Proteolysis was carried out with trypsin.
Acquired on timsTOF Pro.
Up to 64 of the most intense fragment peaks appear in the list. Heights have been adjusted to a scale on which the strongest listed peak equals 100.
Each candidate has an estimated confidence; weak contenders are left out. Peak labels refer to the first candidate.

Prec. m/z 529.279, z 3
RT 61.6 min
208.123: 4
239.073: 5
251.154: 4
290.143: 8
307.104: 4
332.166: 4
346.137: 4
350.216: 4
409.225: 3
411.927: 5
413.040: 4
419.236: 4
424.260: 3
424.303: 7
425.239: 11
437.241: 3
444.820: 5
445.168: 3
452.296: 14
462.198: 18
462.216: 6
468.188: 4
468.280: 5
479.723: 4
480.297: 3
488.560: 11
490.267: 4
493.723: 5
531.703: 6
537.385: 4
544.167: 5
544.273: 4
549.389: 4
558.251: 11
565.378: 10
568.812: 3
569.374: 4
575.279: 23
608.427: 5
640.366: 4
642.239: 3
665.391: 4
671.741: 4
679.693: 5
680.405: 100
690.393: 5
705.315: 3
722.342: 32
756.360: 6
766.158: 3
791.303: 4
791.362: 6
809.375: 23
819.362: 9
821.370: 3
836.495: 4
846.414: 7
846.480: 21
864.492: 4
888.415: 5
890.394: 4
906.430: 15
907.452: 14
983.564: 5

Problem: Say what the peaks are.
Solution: 680.405 (b6) | 722.342 (y6) | 575.279 (y5) | 809.375 (y7) | 846.480 (b8-H2O) | 462.198 (y4) | 906.430 (y8) | 452.296 (b4) | 558.251 (y5-NH3) | 425.239 (int(PVLD)) | 565.378 (b5) | 290.143 (y2) | 424.303 (a4) | 791.362 (y7-H2O) | 888.415 (y8-H2O) | 864.492 (b8) | 537.385 (a5) | 836.495 (a8) | 445.168 (y4-NH3) | 705.315 (y6-NH3)

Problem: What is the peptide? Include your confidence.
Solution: RVPVLDPSFIGDDR [99%]

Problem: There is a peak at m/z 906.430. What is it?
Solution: Peak at m/z 906.430, assigned y8: the last 8 residues (PSFIGDDR), charge 1+.

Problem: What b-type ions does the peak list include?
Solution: b4, b5, b6 and b8.